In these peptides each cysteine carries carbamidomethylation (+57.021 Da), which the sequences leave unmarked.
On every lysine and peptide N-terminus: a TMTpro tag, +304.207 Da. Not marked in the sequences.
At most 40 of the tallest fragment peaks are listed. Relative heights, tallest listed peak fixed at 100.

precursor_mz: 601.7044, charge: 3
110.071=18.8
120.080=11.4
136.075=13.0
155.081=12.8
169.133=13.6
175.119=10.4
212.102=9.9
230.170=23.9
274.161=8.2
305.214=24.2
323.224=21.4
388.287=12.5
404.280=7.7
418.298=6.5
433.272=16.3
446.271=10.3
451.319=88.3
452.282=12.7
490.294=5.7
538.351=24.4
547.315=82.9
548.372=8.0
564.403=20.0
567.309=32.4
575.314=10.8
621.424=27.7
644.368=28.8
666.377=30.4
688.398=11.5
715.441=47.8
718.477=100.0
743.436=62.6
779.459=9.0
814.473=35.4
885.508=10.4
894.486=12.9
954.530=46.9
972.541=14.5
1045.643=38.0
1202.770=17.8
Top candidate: QGGPVAASIPGIK
ID confidence: 0.99
Chemical formula: C69[13C]14H141N17[15N]4O22
Calculated mass: 1802.0911 Da
Error: +0.1 ppm
Bonds covered: 12 of 12
Protein: R3H and coiled-coil domain-containing protein 1 (R3hcc1, Q8BSI6)
Protein positions: 146-158
Protein's organism: Mus musculus
Residues whose order the peaks leave open: none
Explained peaks: 155.081 (int GP), 212.102 (int GGP), 305.214 (tag ion), 433.272 (b1), 451.319 (y1), 490.294 (b2), 547.315 (b3), 564.403 (y2), 621.424 (y3), 644.368 (b4), 715.441 (a5), 718.477 (y4), 743.436 (b5), 814.473 (b6), 885.508 (b7), 954.530 (b8-H2O), 972.541 (b8)

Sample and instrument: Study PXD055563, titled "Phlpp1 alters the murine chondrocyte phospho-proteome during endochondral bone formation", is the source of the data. Sample from Mus musculus. Experimental condition: material: chondrocytes; extract: total protein (unenriched); fraction: 01. Digest: trypsin. The instrument was Orbitrap Fusion Lumos.